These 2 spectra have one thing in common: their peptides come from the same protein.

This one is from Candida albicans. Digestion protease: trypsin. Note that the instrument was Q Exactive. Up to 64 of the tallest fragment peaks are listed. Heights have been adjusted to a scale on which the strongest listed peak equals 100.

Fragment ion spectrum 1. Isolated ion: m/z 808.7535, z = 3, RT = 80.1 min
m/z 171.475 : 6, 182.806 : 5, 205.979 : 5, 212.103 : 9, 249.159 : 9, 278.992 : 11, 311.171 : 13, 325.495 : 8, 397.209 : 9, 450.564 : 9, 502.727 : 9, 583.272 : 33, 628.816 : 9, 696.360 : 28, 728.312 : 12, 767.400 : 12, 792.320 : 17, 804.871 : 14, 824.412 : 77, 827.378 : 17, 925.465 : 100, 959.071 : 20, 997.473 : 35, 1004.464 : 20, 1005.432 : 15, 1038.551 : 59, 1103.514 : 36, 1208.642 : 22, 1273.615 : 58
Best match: YIPHTNDYVIGIITGAIGESYK (confidence 99%)
Ions assigned: 249.159 is a2+, 397.209 is y3+, 502.727 is b8++, 583.272 is y5+, 696.360 is y6+, 767.400 is y7+, 824.412 is y8+, 925.465 is y9+, 1004.464 is b8+, 1038.551 is y10+, 1103.514 is b9+, 1208.642 is y12+, 1273.615 is b11+

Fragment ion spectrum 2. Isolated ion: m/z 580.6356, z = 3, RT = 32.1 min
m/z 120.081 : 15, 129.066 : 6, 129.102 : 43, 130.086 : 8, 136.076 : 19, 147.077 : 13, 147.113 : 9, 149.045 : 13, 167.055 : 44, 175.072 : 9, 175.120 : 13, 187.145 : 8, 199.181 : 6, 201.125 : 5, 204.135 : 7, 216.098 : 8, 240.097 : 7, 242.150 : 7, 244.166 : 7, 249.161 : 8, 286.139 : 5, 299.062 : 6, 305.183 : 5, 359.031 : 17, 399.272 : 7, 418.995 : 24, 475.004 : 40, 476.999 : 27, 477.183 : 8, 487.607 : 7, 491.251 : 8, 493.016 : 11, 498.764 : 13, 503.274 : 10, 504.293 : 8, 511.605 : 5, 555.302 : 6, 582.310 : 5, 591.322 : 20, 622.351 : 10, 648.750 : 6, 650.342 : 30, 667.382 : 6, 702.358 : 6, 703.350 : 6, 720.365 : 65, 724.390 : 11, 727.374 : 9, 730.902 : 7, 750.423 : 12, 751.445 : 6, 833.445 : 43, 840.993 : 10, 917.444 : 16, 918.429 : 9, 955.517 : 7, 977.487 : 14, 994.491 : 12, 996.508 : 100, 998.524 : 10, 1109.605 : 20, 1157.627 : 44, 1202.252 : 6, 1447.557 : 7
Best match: SSSQQLIYIESNSKR (confidence 99%)
Ions assigned: 136.076 is imm(Y), 147.077 is a2+, 175.072 is b2+, 175.120 is y1+, 498.764 is y8++, 504.293 is y4+, 555.302 is y9++, 591.322 is y5+, 702.358 is y6-H2O+, 703.350 is y6-NH3+, 720.365 is y6+, 727.374 is b7-NH3+, 730.902 is y12-H2O++, 833.445 is y7+, 996.508 is y8+, 1109.605 is y9+

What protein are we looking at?
Exosome non-catalytic core subunit (CAALFM_C101160CA, A0A1D8PCE7).

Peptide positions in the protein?
SSSQQLIYIESNSKR (53-67), YIPHTNDYVIGIITGAIGESYK (68-89).

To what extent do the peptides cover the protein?
The coverage comes to 37 of 270 residues, or 14%.